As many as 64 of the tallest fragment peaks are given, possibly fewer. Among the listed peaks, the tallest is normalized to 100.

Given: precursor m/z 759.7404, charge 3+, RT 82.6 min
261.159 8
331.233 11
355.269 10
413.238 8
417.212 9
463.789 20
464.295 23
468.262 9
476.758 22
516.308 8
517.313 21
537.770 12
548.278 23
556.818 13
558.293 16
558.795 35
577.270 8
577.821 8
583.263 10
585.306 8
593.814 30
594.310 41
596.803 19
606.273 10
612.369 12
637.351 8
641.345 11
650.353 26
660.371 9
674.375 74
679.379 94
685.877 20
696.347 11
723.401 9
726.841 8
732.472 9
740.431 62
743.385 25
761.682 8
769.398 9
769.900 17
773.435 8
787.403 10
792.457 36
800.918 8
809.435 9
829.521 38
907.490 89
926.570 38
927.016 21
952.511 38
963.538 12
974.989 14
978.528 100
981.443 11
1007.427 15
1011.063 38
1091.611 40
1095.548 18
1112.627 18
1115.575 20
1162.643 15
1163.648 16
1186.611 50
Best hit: KILAGEQPDYALADLYNAIAK
Estimated probability: 99%
Could also be: none
Precursor mass error: -2.6 ppm | Backbone bonds with an ion: 12 of 20 | Peptide ends: one end was not made by the enzyme
What each peak is: {"y3": 331.23, "b3": 355.27, "int. LADL": 413.24, "b9++": 476.76, "y5": 516.31, "b10++": 558.29, "b11++": 593.81, "b6": 612.37, "b12-H2O++": 641.35, "b12++": 650.35, "y6": 679.38, "b13++": 685.88, "b7-NH3": 723.40, "b7": 740.43, "b14++": 743.39, "y14++": 769.40, "y7": 792.46, "y8": 907.49, "b9": 952.51, "y9": 978.53, "y10": 1091.61, "b10": 1115.58, "y11": 1162.64, "y11 iso1": 1163.65, "b11": 1186.61}

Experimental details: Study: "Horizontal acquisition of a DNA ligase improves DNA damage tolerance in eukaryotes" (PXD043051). The sample was obtained from Adineta vaga. Digestion enzyme: trypsin. Acquired on timsTOF Pro.